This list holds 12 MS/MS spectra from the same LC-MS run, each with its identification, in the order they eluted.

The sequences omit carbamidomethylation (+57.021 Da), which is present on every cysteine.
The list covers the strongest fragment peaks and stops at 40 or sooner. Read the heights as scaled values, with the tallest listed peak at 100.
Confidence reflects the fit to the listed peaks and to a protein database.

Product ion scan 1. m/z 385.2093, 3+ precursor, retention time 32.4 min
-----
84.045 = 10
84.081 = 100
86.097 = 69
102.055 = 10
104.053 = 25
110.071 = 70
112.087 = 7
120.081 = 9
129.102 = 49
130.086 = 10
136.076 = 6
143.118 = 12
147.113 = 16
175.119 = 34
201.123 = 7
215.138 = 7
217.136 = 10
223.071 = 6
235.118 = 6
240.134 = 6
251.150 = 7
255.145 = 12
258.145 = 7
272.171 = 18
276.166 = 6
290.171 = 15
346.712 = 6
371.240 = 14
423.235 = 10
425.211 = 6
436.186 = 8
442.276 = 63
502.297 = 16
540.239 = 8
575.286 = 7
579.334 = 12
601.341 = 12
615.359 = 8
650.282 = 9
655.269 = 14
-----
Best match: KM[Oxidation]ADLHAVPR (near certain)
Error: -1.1 ppm
Measured neutral mass: 1152.606 Da
Marked peaks: 84.081 imm K-NH3; 86.097 imm L/I; 104.053 imm M; 110.071 imm H; 112.087 imm R-NH3; 175.119 y1; 251.150 int. LH; 255.145 y2-NH3; 272.171 y2; 290.171 y5(2+); 346.712 y6(2+); 371.240 y3; 442.276 y4; 575.286 b5; 579.334 y5

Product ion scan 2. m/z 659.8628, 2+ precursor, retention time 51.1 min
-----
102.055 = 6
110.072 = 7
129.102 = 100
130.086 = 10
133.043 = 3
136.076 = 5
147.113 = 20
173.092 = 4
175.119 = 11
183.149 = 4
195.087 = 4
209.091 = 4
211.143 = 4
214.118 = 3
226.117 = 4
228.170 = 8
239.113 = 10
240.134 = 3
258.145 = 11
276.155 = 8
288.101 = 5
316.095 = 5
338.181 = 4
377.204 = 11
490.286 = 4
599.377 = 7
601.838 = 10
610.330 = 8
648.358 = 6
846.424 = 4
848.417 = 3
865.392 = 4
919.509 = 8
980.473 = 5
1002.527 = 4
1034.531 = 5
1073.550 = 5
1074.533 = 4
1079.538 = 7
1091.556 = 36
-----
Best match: VKGDGTISAITEK (near certain)
Error: -2.2 ppm
Measured neutral mass: 1317.711 Da
Marked peaks: 102.055 imm E; 129.102 y1-H2O; 130.086 y1-NH3; 147.113 y1; 211.143 b2-NH3; 228.170 b2; 258.145 y2-H2O; 276.155 y2; 377.204 y3; 490.286 y4; 610.330 y12(2+); 648.358 y6; 919.509 y9; 1034.531 y10; 1073.550 y11-H2O; 1074.533 y11-NH3; 1091.556 y11

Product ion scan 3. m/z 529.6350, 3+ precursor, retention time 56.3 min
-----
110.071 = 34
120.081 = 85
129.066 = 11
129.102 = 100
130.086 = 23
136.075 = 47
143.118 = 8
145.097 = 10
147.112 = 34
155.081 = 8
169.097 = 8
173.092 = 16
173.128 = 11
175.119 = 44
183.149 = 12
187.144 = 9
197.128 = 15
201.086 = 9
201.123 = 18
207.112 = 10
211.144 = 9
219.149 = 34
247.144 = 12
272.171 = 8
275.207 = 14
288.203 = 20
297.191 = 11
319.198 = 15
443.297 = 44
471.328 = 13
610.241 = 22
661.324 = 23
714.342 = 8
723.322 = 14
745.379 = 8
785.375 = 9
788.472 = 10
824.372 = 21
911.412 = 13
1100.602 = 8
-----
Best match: FVLKNENDAIPAKK (very likely)
Error: +0.2 ppm
Measured neutral mass: 1585.883 Da
Marked peaks: 120.081 imm F; 129.102 y1-H2O; 130.086 y1-NH3; 147.112 y1; 219.149 a2; 247.144 b2; 275.207 y2; 297.191 int. PAK; 443.297 y4

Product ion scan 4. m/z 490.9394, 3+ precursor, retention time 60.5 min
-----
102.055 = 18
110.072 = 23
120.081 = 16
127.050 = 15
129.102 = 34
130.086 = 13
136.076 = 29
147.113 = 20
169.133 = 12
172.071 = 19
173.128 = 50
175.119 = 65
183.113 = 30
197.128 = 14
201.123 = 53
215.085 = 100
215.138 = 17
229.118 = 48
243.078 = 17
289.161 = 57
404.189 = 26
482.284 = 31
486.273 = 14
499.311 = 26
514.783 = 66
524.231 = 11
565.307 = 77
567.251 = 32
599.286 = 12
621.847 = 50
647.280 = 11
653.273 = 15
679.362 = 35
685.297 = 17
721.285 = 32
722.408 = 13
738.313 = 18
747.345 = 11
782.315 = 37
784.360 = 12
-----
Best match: LDLTGSGGTAVPARR (near certain)
Error: +0.9 ppm
Measured neutral mass: 1469.796 Da
Marked peaks: 175.119 y1; 201.123 a2; 229.118 b2; 482.284 y4-NH3; 486.273 y10(2+); 499.311 y4; 514.783 y11(2+); 565.307 y12(2+); 621.847 y13(2+); 679.362 y14(2+)

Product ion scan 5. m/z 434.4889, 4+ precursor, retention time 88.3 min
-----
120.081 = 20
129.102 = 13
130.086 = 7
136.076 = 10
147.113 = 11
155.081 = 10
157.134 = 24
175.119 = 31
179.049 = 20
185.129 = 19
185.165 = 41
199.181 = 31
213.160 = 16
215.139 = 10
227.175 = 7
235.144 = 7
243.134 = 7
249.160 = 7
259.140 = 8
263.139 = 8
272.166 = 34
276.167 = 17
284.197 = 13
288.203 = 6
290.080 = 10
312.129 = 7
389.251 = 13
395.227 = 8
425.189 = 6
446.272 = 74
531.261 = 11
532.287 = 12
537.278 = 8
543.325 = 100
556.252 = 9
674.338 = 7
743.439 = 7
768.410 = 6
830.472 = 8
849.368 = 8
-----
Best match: VLSSHLMHSSLPGLTR (near certain)
Error: +1.0 ppm
Measured neutral mass: 1733.926 Da
Marked peaks: 155.081 int. PG; 175.119 y1; 185.165 a2; 213.160 b2; 215.139 int. LT; 259.140 y2-NH3; 272.166 y5(2+); 276.167 y2; 312.129 int. SSH; 389.251 y3; 446.272 y4; 531.261 b10-H2O(2+); 543.325 y5; 743.439 y7; 768.410 b7; 830.472 y8

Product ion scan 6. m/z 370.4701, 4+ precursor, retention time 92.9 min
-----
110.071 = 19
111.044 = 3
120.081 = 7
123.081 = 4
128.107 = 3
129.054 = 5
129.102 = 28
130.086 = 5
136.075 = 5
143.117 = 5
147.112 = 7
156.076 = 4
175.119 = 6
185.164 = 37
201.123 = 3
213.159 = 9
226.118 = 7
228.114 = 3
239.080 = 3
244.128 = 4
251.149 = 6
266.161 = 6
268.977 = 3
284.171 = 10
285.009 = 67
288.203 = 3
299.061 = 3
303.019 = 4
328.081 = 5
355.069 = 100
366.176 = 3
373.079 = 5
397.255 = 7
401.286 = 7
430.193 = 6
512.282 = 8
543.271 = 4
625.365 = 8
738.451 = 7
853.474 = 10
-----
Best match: VLVADKDLLDLHK (near certain)
Error: +0.6 ppm
Measured neutral mass: 1477.851 Da
Marked peaks: 110.071 imm H; 129.102 y1-H2O; 130.086 y1-NH3; 147.112 y1; 185.164 a2; 213.159 b2; 266.161 y2-H2O; 284.171 y2; 366.176 int. DLH; 397.255 y3; 430.193 int. ADKD; 512.282 y4; 625.365 y5; 738.451 y6; 853.474 y7

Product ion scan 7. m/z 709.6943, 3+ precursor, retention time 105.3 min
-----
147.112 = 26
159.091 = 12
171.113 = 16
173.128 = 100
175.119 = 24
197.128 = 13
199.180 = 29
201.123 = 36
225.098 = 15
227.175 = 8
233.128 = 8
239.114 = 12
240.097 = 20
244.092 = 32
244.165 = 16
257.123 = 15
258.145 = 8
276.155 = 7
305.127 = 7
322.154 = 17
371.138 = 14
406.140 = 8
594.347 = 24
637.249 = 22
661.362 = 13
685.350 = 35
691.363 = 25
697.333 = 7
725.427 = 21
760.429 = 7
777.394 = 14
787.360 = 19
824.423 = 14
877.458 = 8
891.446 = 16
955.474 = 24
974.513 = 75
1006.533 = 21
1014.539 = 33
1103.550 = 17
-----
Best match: SLQQMVLSHEPSVTSVQEK (very likely)
Error: -3.1 ppm
Measured neutral mass: 2126.061 Da
Marked peaks: 147.112 y1; 173.128 a2; 201.123 b2; 225.098 int. SH; 257.123 int. QQ; 258.145 y2-H2O; 276.155 y2; 691.363 y6; 877.458 y8; 891.446 y16-NH3(2+); 955.474 y17-NH3(2+); 974.513 y9; 1103.550 y10

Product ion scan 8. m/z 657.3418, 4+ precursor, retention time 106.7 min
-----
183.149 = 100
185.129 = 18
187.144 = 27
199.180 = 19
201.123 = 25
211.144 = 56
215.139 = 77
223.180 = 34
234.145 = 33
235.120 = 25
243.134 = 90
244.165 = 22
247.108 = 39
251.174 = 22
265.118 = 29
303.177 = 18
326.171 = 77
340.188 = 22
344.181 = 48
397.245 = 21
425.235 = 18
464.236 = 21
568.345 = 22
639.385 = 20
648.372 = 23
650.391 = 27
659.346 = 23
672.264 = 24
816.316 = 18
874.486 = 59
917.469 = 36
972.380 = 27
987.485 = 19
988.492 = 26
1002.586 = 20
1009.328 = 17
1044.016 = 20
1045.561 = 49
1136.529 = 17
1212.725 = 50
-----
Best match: LETVPLECGDYHPLKPITVTESK (very likely)
Error: +0.8 ppm
Measured neutral mass: 2625.338 Da
Marked peaks: 215.139 a2; 234.145 y2; 243.134 b2; 326.171 b3-H2O; 340.188 int. PLE; 344.181 b3; 425.235 b4-H2O; 464.236 y4; 672.264 int. PLECGD; 874.486 y8; 987.485 y17(2+); 1002.586 y9; 1044.016 y18(2+); 1212.725 y11

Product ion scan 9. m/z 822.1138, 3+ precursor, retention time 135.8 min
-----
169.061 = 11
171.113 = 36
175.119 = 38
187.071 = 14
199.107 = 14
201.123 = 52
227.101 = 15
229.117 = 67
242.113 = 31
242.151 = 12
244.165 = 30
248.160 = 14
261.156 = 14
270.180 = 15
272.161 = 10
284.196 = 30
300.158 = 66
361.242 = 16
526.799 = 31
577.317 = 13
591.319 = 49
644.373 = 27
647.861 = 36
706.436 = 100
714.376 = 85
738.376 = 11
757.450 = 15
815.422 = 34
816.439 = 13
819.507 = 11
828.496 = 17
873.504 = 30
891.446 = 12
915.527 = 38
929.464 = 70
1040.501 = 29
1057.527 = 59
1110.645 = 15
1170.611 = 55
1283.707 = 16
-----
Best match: KGIQFLVEHELLQNTPEEIAR (very likely)
Error: +3.0 ppm
Measured neutral mass: 2463.320 Da
Marked peaks: 171.113 int. GI; 175.119 y1; 199.107 int. TP; 201.123 int. VE-CO; 227.101 int. PE; 229.117 int. VE; 242.151 int. IQ; 300.158 y5-H2O(2+); 526.799 b9(2+); 591.319 b10(2+); 647.861 b11(2+); 714.376 y6; 815.422 y7; 816.439 p-NH3(3+); 915.527 b8; 929.464 y8; 1040.501 y9-NH3; 1057.527 y9; 1170.611 y10; 1283.707 y11

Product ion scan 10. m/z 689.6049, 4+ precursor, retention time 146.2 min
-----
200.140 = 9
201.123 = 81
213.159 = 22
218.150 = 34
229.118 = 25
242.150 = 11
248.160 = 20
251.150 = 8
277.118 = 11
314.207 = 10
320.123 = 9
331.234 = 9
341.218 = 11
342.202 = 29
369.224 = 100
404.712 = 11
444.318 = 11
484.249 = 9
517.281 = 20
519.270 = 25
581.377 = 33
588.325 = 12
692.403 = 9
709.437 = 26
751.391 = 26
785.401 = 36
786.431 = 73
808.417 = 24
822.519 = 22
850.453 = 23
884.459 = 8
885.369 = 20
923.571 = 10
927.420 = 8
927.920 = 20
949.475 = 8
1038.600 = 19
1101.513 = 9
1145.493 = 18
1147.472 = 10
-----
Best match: SILDLLQHGDHADGSSADTLQHLIAK (very likely)
Error: -1.2 ppm
Measured neutral mass: 2754.390 Da
Marked peaks: 200.140 y2-H2O; 201.123 b2; 218.150 y2; 314.207 b3; 331.234 y3; 342.202 int. ILD; 444.318 y4; 581.377 y5; 692.403 y6-NH3; 709.437 y6; 822.519 y7; 923.571 y8; 1038.600 y9

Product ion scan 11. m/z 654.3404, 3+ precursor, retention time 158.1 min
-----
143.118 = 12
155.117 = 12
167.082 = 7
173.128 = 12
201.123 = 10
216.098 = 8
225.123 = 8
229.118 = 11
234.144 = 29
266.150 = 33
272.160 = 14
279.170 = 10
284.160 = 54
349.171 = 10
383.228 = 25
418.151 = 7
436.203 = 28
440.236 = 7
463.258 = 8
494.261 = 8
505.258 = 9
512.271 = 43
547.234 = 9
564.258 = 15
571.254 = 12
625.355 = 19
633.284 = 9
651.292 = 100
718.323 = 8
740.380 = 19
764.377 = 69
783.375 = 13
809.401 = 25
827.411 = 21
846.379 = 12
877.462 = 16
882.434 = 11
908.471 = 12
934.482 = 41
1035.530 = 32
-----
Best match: VPSVLTSHSSKM[Oxidation]EAGISSK (very likely)
Error: +3.0 ppm
Measured neutral mass: 1959.999 Da
Marked peaks: 234.144 y2; 266.150 b3-H2O; 284.160 b3; 383.228 b4; 764.377 b15(2+)

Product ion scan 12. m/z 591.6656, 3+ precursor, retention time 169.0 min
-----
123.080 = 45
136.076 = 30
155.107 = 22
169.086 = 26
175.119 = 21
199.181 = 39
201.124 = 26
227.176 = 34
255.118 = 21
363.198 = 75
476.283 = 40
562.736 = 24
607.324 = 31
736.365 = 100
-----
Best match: LLLLDQELVEMLTSR (very likely)
Error: -0.2 ppm
Measured neutral mass: 1771.975 Da
Marked peaks: 175.119 y1; 199.181 a2; 227.176 b2; 363.198 y3; 476.283 y4; 607.324 y5; 736.365 y6

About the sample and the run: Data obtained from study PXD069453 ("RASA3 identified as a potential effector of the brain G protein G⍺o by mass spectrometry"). The sample was prepared from Mus musculus. Recorded for this sample: material: whole brain lysate immunoprecipitate; treatment: control IgG IP; extract: gel plug in-gel tryptic digest. Cleavage enzyme: trypsin. Analysis was carried out on Q Exactive Plus.